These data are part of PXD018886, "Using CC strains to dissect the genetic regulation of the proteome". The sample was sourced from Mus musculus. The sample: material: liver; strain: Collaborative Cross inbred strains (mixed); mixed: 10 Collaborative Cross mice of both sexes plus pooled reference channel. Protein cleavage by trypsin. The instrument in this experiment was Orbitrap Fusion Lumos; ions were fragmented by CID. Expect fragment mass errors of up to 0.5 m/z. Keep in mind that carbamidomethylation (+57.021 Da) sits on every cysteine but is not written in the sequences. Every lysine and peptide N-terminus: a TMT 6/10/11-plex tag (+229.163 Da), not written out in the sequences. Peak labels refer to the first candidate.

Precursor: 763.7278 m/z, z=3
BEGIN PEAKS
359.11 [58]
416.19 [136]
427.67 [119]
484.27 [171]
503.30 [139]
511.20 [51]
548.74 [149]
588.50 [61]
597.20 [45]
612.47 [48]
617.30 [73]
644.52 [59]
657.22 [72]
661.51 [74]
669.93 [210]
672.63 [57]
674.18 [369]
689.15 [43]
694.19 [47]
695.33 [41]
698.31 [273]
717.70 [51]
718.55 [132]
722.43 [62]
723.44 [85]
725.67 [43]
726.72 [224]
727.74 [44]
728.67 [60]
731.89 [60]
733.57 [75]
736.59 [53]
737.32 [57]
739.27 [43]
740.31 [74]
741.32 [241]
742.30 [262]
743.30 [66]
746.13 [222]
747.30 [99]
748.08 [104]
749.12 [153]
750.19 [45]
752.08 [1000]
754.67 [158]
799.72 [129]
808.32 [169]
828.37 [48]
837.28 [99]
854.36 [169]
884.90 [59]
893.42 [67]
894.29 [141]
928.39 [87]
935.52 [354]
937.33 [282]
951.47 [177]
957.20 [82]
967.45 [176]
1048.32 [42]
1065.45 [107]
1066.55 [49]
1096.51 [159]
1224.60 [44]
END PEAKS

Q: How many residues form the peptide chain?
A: Residues: 20.

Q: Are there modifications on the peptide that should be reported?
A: The answer is no.

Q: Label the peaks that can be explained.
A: y3 359.11, y4 416.19, y5 503.30, y6 617.30, y7 674.18, y8 837.28, y9 894.29, y10 951.47, y11 1065.45, y12 2+ 597.20, b3 511.20, b5 741.32, b6 854.36, b6 2+ 427.67, b7 967.45, b7 2+ 484.27, b8 1096.51, b8 2+ 548.74, b9 1224.60, b10 2+ 669.93, b11 2+ 698.31, b12 2+ 726.72, b13 2+ 808.32, y7-NH3 657.22, y11-NH3 1048.32, b15-H2O 2+ 884.90, b16-H2O 2+ 928.39, b16 2+ or y18-H2O 2+ 937.33, y11 isotope 1066.55

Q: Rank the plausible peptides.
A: APITELLEQNGGYGNSGPSR
Certainty: very strong

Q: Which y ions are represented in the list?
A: y3, y4, y5, y6, y7, y8, y9, y10, y11 and y12.

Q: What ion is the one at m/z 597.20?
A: Assignment for m/z 597.20: y12 2+, i.e. the last 12 residues (QNGGYGNSGPSR), charge 2+.